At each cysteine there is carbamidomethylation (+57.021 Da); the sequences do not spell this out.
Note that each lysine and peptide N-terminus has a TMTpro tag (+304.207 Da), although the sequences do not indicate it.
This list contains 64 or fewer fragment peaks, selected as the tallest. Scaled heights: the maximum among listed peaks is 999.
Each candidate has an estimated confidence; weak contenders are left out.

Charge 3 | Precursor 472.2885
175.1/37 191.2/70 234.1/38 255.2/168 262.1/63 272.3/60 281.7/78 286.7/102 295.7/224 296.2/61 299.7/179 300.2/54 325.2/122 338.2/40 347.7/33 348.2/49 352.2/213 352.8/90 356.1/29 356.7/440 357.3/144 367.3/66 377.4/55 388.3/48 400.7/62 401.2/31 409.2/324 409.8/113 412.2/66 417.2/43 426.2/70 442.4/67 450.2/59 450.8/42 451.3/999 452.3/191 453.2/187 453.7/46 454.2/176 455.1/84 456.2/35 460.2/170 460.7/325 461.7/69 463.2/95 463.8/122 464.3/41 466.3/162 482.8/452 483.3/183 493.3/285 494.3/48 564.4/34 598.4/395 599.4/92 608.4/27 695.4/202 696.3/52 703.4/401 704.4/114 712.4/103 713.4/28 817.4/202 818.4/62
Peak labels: 451.3 -> y1, 482.8 -> b6++, 356.7 -> y3++, 703.4 -> b4, 598.4 -> y2, 409.2 -> b5++, 493.3 -> b2, 352.2 -> b4++, 695.4 -> y3-NH3, 817.4 -> b5, 452.3 -> y1 13C, 299.7 -> y2++, 466.3 -> p-H2O+++, 704.4 -> b4 13C, 712.4 -> y3, 599.4 -> y2 13C, 818.4 -> b5 13C, 696.3 -> y3-NH3 13C, 494.3 -> b2 13C, 713.4 -> y3 13C
Putative peptide: TSPLNFK (prob. 0.95)
Mods: only the fixed ones | Calculated mass: 1413.8477 Da | Precursor mass error: -2.8 ppm | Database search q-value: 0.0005 | Order taken from the database: T1-S2, P3-L4

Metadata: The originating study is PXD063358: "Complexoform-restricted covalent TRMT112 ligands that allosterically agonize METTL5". The sample was sourced from Homo sapiens. The sample: strain: Ramos; material: cells; extract: streptavidin enrichment of probe-labelled proteins (protein-directed ABPP); method: TMT multiplex, MS3, Orbitrap; multiplexed conditions: DMSO or competitors FWG-1A, FWG-1B, FWG-2A, FWG-2B (50 µM, 3 h) followed by alkyne probes FWG-3A, FWG-3B, FWG-4A, FWG-4B (10 µM, 1 h); fraction: 10. Proteins were subjected to digestion with trypsin. MS/MS fragmentation: CID. The fragment scans are low resolution (about ±0.5 m/z).